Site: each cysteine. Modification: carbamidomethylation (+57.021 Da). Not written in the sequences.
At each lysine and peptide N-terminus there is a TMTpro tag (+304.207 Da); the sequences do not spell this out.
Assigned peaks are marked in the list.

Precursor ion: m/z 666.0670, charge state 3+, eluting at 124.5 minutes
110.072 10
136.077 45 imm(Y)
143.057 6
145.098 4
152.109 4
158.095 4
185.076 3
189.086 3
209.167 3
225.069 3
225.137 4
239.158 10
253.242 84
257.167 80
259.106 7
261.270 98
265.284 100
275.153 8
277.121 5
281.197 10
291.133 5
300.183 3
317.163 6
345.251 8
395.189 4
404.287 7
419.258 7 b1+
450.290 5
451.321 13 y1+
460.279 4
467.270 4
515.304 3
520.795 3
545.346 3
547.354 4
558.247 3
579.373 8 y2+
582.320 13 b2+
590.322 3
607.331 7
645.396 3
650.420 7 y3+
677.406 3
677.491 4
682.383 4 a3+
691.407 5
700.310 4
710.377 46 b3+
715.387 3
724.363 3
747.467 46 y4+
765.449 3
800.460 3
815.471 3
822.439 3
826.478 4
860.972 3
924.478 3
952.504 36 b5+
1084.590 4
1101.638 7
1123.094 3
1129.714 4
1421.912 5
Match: NYQLELALPAQK, probability 0.90
Calculated monoisotopic mass: 1995.1650 Da
Error: +7.1 ppm
Intensity explained: 27%
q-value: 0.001
Precursor neutral mass: 1995.179 Da
Order not shown by the fragments: L4-E5, L6-L8

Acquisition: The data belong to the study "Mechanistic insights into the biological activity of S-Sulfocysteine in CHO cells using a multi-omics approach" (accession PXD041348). This sample is of Cricetulus griseus origin. Recorded for this sample: run type: fraction series; strain: CHO-K1 GS; material: cells; extract: tryptic peptides, high pH reversed-phase fraction; fraction: fraction 3. Proteins were subjected to digestion with trypsin. MS used: timsTOF Pro.